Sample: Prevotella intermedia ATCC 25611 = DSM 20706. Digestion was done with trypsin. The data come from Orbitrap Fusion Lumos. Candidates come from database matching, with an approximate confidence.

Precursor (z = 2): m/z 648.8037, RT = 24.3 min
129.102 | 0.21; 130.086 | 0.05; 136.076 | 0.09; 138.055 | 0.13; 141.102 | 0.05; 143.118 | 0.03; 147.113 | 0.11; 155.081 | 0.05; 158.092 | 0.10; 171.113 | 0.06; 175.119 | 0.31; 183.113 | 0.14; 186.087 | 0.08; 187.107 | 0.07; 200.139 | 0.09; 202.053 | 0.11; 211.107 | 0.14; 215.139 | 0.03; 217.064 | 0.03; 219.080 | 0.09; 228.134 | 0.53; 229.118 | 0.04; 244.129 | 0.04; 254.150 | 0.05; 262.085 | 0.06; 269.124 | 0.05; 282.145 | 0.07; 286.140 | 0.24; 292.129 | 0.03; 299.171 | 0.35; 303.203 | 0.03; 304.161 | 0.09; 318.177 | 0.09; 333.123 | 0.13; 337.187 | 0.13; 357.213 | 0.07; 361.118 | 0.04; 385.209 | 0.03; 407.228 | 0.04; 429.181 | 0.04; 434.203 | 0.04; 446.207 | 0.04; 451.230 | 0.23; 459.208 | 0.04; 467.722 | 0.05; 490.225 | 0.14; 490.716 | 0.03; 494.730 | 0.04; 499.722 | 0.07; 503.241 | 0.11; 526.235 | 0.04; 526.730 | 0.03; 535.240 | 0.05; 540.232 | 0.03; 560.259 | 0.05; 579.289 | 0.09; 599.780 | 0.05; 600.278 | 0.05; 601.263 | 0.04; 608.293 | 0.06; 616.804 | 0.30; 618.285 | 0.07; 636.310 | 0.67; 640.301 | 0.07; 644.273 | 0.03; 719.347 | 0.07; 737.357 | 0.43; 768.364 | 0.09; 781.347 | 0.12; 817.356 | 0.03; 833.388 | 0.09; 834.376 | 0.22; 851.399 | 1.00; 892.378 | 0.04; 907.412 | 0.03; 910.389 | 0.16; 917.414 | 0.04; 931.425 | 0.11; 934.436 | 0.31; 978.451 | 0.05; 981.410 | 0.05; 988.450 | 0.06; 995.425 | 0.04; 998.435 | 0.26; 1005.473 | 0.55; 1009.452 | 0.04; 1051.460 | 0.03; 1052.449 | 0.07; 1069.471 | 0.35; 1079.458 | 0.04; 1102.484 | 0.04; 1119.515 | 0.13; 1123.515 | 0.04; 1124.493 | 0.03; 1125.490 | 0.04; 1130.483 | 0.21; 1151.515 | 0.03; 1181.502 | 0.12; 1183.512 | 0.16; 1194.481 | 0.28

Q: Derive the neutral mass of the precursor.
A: The neutral mass is 1295.593 Da, from (m/z − 1.00728) × 2.

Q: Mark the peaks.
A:
y1 +R	175.119
y2 +E	304.161
y3 +F	451.230
y4 +Q	579.289
y5 +G	636.310
y6 +T	737.357
y7 +N	851.399
y8 +M(ox)	998.435
y8++	499.722
y9 +A	1069.471
y9++	535.240
y10 +N	1183.512
b2 +IN	228.134
b3 +A	299.171
b4 +M(ox)	446.207
y1-NH3	158.092
y3-NH3	434.203
y6-H2O	719.347
y7-H2O	833.388
y7-NH3	834.376
y8-CH4SO	934.436
y8-NH3	981.410
y8-CH4SO++	467.722
y8-H2O++	490.716
y9-CH4SO	1005.473
y9-H2O	1051.460
y9-NH3	1052.449
y9-CH4SO++	503.241
y9-H2O++	526.235
y9-NH3++	526.730
y10-CH4SO	1119.515
b2-NH3	211.107
b3-NH3	282.145
b4-NH3	429.181
b6-NH3	644.273
a2	200.139
p-CH4SO++	616.804
internal NA	186.087
internal AM(ox)	219.080
internal M(ox)N	262.085
internal NAM(ox)	333.123

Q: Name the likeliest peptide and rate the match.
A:
* INAM(ox)NTGQFER	99%
Apparently also in the isolation window: IGDVEYQGDGNK (2+), giving y1 147.113, b2 171.113, b3 286.140, y3 318.177, b4 385.209, y5 490.225, y6 618.285, y7 781.347, y8 910.389, y9 1009.452, y11 1181.502